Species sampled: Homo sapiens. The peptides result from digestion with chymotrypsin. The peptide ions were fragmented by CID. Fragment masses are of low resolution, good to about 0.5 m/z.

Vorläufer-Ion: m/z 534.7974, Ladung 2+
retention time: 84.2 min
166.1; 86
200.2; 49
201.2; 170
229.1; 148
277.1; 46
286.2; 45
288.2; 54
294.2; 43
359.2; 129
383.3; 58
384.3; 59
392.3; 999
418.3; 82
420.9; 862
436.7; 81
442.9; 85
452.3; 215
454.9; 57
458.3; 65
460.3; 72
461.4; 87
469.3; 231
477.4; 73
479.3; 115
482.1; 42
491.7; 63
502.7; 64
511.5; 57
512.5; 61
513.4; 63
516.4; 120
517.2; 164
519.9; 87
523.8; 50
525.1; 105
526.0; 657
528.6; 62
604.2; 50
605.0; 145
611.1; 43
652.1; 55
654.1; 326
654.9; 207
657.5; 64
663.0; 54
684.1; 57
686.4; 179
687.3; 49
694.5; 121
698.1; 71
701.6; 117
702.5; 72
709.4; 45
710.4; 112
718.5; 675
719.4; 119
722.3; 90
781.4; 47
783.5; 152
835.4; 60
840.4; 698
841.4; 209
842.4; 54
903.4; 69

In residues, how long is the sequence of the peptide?
It has 10 residues.

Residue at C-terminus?
Residue: leucine or isoleucine (L/I).

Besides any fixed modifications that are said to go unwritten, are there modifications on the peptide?
No reportable modification.

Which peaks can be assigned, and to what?
y2 = 288.2, y3 = 359.2, y4 = 458.3, y6 = 686.4, y7 = 783.5, y7++ = 392.3, y8 = 840.4, y8++ = 420.9, y9++ = 477.4, b2 = 229.1, b3 = 286.2, b4 = 383.3, b6 = 611.1, b7 = 710.4, b8 = 781.4, b9++ = 469.3, a2 = 201.2, a5 = 452.3, precursor-H2O++ = 526.0, y6 iso1 = 687.3, y8 iso1 = 841.4

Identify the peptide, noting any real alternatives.
DLGPPMVARL
Conf.: very strong, 99%
Other contenders: none

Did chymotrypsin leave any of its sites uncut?
1 (after L2).

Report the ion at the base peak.
m/z 392.3: y7++, the last 7 residues (PPMVARL), charge 2+.

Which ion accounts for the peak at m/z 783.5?
The identity of the m/z 783.5 peak is y7: the last 7 residues (PPMVARL), charge 1+.

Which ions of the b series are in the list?
b2, b3, b4, b6, b7, b8 and b9.